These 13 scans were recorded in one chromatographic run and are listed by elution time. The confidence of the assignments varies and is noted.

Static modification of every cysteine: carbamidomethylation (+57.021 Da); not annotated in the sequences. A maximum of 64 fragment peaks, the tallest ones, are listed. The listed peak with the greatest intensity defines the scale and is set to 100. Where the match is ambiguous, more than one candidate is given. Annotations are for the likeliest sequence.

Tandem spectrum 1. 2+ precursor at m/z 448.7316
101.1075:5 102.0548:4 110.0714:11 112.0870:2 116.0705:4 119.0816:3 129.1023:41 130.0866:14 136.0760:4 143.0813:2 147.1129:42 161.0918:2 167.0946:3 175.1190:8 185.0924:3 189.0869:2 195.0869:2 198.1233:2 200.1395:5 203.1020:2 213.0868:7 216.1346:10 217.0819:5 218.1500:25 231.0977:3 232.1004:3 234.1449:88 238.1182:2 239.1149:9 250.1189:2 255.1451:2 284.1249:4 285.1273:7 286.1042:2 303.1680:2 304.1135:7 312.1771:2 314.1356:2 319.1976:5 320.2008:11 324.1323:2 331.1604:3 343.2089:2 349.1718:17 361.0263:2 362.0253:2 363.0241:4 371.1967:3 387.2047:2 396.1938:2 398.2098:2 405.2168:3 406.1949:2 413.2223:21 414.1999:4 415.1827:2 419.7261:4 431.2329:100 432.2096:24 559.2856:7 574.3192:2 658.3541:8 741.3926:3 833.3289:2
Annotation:
- 110.0714: immonium H
- 239.1149: b2
- 175.1190: y1
- 658.3541: y6
- 559.2856: y5
- 102.0548: immonium E
- 398.2098: y7++
- 343.2089: y3
- 255.1451: y2-NH3
- 112.0870: immonium R-NH3
Candidates:
* THVSEAPR 80%

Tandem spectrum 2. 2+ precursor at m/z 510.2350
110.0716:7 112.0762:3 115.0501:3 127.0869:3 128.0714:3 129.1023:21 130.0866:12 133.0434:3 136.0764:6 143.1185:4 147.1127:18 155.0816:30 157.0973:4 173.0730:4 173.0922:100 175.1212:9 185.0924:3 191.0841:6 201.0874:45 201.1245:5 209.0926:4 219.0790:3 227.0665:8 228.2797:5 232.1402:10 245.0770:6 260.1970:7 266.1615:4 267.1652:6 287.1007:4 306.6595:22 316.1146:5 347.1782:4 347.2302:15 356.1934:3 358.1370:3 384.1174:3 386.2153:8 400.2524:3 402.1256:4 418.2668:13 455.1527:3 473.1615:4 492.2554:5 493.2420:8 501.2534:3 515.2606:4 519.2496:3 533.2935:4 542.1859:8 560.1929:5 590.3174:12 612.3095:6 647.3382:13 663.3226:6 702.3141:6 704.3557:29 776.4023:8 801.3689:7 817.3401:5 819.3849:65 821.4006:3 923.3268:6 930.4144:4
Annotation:
- 173.0922: a2
- 819.3849: y9
- 201.0874: b2
- 704.3557: y8
- 129.1023: y1-H2O
- 147.1127: y1
- 347.2302: y3
- 418.2668: y4
- 647.3382: y7
- 590.3174: y6
- 130.0866: y1-NH3
- 227.0665: internal-ED-H2O
- 801.3689: y9-H2O
- 260.1970: y2
- 245.0770: internal-ED
- 316.1146: b3
- 201.1245: internal-SI
- 287.1007: internal-DGGG
- 533.2935: y5
- 930.4144: y10-H2O
- 115.0501: internal-GG
- 400.2524: y4-H2O
Candidates:
* AEDGGGDASIK 99%

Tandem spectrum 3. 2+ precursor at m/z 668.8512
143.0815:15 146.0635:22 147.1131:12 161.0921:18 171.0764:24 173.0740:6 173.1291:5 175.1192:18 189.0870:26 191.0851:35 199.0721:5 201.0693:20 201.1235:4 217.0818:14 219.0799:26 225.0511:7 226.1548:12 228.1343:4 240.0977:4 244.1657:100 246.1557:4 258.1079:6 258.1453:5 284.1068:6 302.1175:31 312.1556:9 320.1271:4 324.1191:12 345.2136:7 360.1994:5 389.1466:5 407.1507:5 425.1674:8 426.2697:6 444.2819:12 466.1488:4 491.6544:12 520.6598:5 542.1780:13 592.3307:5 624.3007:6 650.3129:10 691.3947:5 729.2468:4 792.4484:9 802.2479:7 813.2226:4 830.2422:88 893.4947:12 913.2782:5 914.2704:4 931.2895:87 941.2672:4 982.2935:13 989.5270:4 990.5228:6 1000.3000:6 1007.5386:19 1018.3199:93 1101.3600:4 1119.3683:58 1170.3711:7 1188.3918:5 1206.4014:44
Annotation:
- 189.0870: a2
- 1007.5386: y9
- 217.0818: b2
- 893.4947: y8
- 147.1131: y1
- 792.4484: y7
- 312.1556: b3-H2O
- 691.3947: y6
- 199.0721: b2-H2O
- 592.3307: y5
- 989.5270: y9-H2O
Candidates:
* DTINTTVDTTKK 90%

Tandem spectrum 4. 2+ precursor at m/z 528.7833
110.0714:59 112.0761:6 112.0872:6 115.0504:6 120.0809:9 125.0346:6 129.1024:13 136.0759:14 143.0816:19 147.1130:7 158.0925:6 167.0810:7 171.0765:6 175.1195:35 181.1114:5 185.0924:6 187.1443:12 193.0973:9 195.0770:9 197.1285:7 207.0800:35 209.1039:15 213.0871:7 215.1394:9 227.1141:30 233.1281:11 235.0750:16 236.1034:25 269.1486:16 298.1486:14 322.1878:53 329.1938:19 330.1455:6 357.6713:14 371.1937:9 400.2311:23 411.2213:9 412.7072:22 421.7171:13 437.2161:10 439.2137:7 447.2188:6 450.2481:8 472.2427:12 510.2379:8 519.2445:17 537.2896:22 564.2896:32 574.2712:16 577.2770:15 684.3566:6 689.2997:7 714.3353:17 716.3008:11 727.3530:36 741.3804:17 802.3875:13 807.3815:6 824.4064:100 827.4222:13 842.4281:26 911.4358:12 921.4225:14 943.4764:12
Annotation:
- 110.0714: immonium H
- 175.1195: y1
- 842.4281: y8
- 400.2311: y4
- 537.2896: y5
- 329.1938: y3
- 741.3804: y7
- 269.1486: y5++
- 209.1039: internal-HA
- 421.7171: y8++
- 187.1443: a2
- 943.4764: y9
- 472.2427: y9++
- 371.1937: y7++
- 120.0809: immonium F
- 215.1394: b2
- 197.1285: b2-H2O
- 158.0925: y1-NH3
- 112.0872: immonium R-NH3
- 684.3566: y6
Candidates:
* ITTGFHAPGR 99%
Probable second peptide in the scan: M[+15.9949]SPYNQFR/2 at m/z 529.74, with b2 235.0750, y2 322.1878, y3 450.2481, y4 564.2896, y5 727.3530, y6 824.4064, y7 911.4358

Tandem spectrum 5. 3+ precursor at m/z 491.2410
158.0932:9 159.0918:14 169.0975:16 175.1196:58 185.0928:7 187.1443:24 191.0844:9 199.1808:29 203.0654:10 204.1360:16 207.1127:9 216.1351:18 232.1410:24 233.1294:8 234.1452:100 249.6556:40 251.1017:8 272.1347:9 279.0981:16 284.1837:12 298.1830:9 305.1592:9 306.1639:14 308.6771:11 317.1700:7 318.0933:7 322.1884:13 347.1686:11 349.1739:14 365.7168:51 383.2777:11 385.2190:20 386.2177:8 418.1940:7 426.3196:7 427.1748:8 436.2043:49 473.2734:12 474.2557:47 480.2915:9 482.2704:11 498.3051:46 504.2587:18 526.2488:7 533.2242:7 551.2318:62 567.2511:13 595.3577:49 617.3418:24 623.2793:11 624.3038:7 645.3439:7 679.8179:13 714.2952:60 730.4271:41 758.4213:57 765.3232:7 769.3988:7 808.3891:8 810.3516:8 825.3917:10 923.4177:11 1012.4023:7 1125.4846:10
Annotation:
- 234.1452: y2
- 551.2318: y5
- 714.2952: y6
- 758.4213: b6
- 595.3577: b5
- 436.2043: y4
- 498.3051: b4
- 730.4271: a6
- 249.6556: b4++
- 199.1808: a2
- 385.2190: internal-IRD
- 216.1351: y2-H2O
- 279.0981: internal-YD
- 349.1739: y3
- 679.8179: y11++
- 383.2777: b3
- 623.2793: y10++
- 482.2704: internal-IRDP
- 203.0654: internal-DS
- 272.1347: internal-RD
- 298.1830: b5++
- 480.2915: b4-H2O
- 251.1017: internal-YD-CO
- 533.2242: y5-H2O
- 418.1940: y4-H2O
- 318.0933: internal-DSD
Candidates:
* IIRDPYYDSDSK 99%

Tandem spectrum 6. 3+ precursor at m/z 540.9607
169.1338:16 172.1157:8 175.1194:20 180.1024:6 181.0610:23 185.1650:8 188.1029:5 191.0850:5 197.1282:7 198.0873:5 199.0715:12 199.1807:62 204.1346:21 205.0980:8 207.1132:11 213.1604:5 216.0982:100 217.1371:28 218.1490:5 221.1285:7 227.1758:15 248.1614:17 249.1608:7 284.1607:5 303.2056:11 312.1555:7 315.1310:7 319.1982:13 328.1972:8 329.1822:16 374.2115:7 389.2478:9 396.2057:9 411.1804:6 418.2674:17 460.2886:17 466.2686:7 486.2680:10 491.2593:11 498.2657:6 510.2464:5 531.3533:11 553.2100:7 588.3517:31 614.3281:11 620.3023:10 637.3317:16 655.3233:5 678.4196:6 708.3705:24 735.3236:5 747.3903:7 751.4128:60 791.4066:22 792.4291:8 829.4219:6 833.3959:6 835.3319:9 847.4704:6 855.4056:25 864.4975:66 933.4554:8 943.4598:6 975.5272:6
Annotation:
- 248.1614: y2
- 418.2674: y4
- 319.1982: y3
- 614.3281: b5
- 531.3533: y5
- 486.2680: b4
- 943.4598: b8
- 829.4219: b7
- 678.4196: y6
Candidates:
* IRSEQTNNFIVATK 90%
Probable second peptide in the scan: SQLYQATIR/2 at m/z 540.29, with y1 175.1194, b2 216.0982, b3 329.1822, y4 460.2886, y5 588.3517, b5 620.3023, y6 751.4128, y7 864.4975

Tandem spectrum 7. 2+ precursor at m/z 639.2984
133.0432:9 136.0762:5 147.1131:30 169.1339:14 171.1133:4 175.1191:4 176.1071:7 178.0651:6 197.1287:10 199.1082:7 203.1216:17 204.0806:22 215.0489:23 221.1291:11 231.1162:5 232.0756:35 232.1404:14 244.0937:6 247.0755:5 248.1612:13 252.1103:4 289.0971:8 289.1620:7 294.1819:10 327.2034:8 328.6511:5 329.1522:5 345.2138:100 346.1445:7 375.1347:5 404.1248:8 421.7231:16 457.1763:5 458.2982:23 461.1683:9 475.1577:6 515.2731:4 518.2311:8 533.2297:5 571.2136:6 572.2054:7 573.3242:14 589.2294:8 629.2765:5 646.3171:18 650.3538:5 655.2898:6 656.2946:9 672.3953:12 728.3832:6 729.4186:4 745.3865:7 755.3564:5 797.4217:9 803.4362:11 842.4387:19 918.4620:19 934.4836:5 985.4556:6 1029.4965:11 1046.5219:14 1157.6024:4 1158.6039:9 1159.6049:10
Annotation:
- 345.2138: y3
- 232.0756: b2
- 147.1131: y1
- 458.2982: y4
- 204.0806: a2
- 918.4620: y8
- 203.1216: internal-MV-CO
- 1046.5219: y9
- 573.3242: y5
- 248.1612: y2
- 672.3953: y6
- 1029.4965: y9-NH3
- 803.4362: y7
- 133.0432: immonium C(cam)
- 461.1683: internal-DMVD
- 404.1248: internal-CQD
- 327.2034: y3-H2O
- 289.0971: internal-CQ
- 199.1082: internal-PT
- 346.1445: internal-DMV
- 244.0937: internal-QD
- 475.1577: b4
- 231.1162: internal-MV
- 247.0755: internal-DM
- 375.1347: internal-QDM
- 171.1133: internal-PT-CO
Candidates:
* ACQDMVDIPTK 99%

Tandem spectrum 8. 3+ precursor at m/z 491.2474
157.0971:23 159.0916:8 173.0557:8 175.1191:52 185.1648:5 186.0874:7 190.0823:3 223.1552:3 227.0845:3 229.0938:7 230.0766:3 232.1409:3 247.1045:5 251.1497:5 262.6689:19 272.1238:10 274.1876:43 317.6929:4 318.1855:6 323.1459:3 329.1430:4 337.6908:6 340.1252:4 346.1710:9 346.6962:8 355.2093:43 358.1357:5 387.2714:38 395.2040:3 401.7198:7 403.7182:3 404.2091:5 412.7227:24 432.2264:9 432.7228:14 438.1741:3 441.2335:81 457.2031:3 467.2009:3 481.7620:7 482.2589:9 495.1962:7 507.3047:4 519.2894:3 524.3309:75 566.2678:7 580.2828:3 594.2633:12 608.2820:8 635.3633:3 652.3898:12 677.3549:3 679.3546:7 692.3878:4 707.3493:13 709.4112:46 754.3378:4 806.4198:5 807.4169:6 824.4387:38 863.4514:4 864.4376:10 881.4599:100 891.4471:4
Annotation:
- 175.1191: y1
- 432.2264: y8++
- 159.0916: immonium W
- 481.7620: y9++
- 863.4514: y8
- 677.3549: y7
- 232.1409: y2
- 519.2894: y5
Candidates:
* GHESVVWSASLSGR 90%

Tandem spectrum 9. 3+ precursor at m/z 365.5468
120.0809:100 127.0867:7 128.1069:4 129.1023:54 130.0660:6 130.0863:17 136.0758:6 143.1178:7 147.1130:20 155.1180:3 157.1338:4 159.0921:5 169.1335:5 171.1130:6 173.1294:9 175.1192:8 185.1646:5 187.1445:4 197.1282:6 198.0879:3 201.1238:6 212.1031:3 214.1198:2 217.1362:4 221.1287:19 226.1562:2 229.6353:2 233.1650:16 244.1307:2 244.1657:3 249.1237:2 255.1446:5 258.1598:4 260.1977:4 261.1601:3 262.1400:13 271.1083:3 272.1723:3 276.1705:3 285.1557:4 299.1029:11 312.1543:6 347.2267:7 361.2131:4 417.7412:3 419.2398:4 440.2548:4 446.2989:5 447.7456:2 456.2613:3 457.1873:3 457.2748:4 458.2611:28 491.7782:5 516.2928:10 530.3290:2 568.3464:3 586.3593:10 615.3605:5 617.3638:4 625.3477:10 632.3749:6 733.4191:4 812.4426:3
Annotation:
- 120.0809: immonium F
- 129.1023: y1-H2O
- 458.2611: y4
- 147.1130: y1
- 221.1287: internal-TF-CO
- 130.0863: y1-NH3
- 233.1650: a2
- 262.1400: y2
- 586.3593: y5
- 312.1543: internal-PVD
- 197.1282: internal-PV
- 169.1335: internal-PV-CO
- 440.2548: y4-H2O
- 361.2131: y3
- 733.4191: y6
- 276.1705: internal-FK
- 261.1601: b2
- 417.7412: y7++
- 568.3464: y5-H2O
- 229.6353: y4++
- 249.1237: internal-TF
- 226.1562: internal-KP
- 244.1307: y2-H2O
Candidates:
* FLTFKPVDK 99%

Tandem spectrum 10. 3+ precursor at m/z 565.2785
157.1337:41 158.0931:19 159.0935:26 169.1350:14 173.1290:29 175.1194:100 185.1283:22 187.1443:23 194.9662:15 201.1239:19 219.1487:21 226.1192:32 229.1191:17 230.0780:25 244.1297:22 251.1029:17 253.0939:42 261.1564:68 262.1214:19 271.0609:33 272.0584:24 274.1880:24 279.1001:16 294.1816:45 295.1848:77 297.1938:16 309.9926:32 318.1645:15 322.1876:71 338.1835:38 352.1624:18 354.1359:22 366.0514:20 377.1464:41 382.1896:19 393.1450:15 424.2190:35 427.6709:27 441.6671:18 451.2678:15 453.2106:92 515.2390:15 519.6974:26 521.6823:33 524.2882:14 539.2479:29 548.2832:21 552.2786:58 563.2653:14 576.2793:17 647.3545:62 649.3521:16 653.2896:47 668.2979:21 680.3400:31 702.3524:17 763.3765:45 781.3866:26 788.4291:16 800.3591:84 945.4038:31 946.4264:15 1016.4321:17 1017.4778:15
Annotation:
- 453.2106: b4
- 800.3591: y6
- 261.1564: y2
- 552.2786: b5
- 653.2896: y5
- 763.3765: b7-H2O
- 377.1464: internal-FND
- 338.1835: b3
- 424.2190: y3
- 680.3400: b6
- 173.1290: a2
- 539.2479: y4
- 781.3866: b7
- 244.1297: y2-NH3
- 382.1896: b7-H2O++
- 201.1239: b2
- 352.1624: internal-HDV
- 524.2882: a5
- 563.2653: y9-NH3++
Candidates:
* SLHDVQTLFNDYNK 99%

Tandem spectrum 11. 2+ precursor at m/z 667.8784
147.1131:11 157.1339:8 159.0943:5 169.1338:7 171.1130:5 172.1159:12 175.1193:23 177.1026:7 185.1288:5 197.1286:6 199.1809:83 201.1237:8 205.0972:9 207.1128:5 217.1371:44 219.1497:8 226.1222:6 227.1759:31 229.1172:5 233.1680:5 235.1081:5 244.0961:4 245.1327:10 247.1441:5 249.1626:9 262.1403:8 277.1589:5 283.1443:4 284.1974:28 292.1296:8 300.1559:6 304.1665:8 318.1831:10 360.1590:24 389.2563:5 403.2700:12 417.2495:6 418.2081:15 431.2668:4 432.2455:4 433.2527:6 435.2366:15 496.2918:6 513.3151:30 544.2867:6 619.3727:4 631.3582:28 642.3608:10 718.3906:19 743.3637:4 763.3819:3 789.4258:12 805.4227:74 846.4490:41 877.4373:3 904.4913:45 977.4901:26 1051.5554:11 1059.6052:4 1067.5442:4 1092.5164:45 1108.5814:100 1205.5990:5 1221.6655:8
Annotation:
- 1108.5814: y10
- 199.1809: a2
- 805.4227: y7
- 904.4913: y8
- 227.1759: b2
- 631.3582: y5
- 284.1974: b3
- 175.1193: y1
- 718.3906: y6
- 418.2081: y3-NH3
- 435.2366: y3
- 403.2700: a4
- 1051.5554: y9
- 318.1831: internal-IGF
- 205.0972: internal-GF
- 219.1497: internal-FV-CO
- 304.1665: internal-GFV
- 1221.6655: y11
- 177.1026: internal-GF-CO
- 169.1338: internal-PV-CO
- 417.2495: internal-IGFV
- 197.1286: internal-PV
- 247.1441: internal-FV
- 171.1130: internal-IG
- 431.2668: b4
Candidates:
* IIGFVSSPVPYR 99%

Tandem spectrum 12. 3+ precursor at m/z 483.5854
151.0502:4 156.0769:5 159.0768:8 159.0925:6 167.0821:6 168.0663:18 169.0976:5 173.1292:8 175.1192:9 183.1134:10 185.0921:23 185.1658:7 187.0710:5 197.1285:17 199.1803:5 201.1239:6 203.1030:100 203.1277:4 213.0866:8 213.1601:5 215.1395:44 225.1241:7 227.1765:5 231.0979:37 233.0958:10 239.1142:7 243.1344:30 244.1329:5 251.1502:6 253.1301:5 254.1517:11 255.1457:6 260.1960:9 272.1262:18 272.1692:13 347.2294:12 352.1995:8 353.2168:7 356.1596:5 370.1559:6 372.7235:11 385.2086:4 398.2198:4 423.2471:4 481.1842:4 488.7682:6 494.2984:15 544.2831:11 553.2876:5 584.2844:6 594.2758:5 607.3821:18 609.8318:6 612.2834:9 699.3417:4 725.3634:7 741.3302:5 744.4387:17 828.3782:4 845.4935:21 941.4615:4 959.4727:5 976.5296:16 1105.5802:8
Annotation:
- 203.1030: a2
- 215.1395: internal-EL-CO
- 231.0979: b2
- 243.1344: internal-EL
- 845.4935: y7
- 607.3821: y5
- 744.4387: y6
- 976.5296: y8
- 494.2984: y4
- 347.2294: y3
- 544.2831: y9-H2O++
- 372.7235: y6++
- 183.1134: internal-SL-H2O
- 233.0958: internal-MT
- 260.1960: y2
- 1105.5802: y9
- 213.0866: b2-H2O
- 352.1995: internal-THL
- 173.1292: internal-SL-CO
- 239.1142: internal-TH
- 225.1241: internal-EL-H2O
- 370.1559: internal-MTH
- 201.1239: internal-SL
- 488.7682: y8++
- 609.8318: y10++
- 251.1502: internal-HL
- 553.2876: y9++
- 398.2198: internal-HLF
- 423.2471: y7++
Candidates:
* TELEMTHLFSLK 99%

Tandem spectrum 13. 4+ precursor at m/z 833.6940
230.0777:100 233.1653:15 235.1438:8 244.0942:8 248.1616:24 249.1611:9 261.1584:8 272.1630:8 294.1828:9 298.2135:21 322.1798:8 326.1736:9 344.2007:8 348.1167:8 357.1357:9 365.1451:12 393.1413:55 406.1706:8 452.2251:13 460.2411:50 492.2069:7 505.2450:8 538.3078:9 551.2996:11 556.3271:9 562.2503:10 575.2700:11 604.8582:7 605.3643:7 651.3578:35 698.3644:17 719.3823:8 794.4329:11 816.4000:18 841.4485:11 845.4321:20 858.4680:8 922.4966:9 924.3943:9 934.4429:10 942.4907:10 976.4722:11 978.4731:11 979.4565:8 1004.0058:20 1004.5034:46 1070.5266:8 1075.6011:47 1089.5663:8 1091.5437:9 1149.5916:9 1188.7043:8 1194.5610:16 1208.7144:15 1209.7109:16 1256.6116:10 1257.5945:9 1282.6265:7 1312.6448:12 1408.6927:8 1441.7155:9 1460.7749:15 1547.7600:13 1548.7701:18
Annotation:
- 1075.6011: y10
- 978.4731: b10
- 794.4329: y7
- 922.4966: y20++
- 538.3078: y10++
- 556.3271: y5
- 1091.5437: b11
- 505.2450: b5
- 858.4680: y18++
- 406.1706: b4
- 1188.7043: y11
Candidates:
* NSFGVYPVGGLAVGAVGAGAGAEAALPLATHGPVQR 90%

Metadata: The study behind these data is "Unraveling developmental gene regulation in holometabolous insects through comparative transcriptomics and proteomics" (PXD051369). The sample was obtained from Bombyx mori. Sample details: material: whole animal; time: egg, freshly laid (white); stage: egg. Enzymatic digestion was performed using trypsin. Tandem mass spectra were obtained on Orbitrap Exploris 480 by means of HCD fragmentation.